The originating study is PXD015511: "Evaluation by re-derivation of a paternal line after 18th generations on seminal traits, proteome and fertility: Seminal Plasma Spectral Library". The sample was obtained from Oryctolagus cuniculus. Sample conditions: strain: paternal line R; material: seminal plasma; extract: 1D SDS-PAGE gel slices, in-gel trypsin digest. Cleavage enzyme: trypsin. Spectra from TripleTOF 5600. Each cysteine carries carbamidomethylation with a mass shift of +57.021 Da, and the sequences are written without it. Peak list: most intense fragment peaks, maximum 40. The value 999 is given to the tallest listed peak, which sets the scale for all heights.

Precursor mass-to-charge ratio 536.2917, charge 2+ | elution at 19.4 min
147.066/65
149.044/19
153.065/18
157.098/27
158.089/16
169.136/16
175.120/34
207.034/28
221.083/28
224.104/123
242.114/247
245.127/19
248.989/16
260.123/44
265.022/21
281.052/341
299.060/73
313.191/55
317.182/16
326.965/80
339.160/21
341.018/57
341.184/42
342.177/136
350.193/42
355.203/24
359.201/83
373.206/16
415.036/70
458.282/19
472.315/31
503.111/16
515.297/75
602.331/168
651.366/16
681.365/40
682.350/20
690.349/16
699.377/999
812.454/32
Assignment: ASTLPSGVPSR
P(correct): 0.99
Modifications: none
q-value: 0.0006
Protein match: Ig-like domain-containing protein (G1TWB8)
Location: 73-83
Species: Oryctolagus cuniculus
Assigned peaks:
147.066/65 <?>
149.044/19 <?>
153.065/18 <?>
157.098/27 <internal-GV>
158.089/16 <y1-NH3>
169.136/16 <?>
175.120/34 <y1>
207.034/28 <?>
221.083/28 <?>
224.104/123 <?>
242.114/247 <b3-H2O>
245.127/19 <y2-NH3>
248.989/16 <?>
260.123/44 <b3>
265.022/21 <?>
281.052/341 <?>
299.060/73 <?>
313.191/55 <?>
317.182/16 <?>
326.965/80 <?>
339.160/21 <?>
341.018/57 <?>
341.184/42 <y7-H2O++>
342.177/136 <y3-NH3>
350.193/42 <y7++>
355.203/24 <b4-H2O>
359.201/83 <y3>
373.206/16 <b4>
415.036/70 <?>
458.282/19 <?>
472.315/31 <?>
503.111/16 <?>
515.297/75 <y5>
602.331/168 <y6>
651.366/16 <?>
681.365/40 <y7-H2O>
682.350/20 <y7-NH3>
690.349/16 <?>
699.377/999 <y7>
812.454/32 <y8>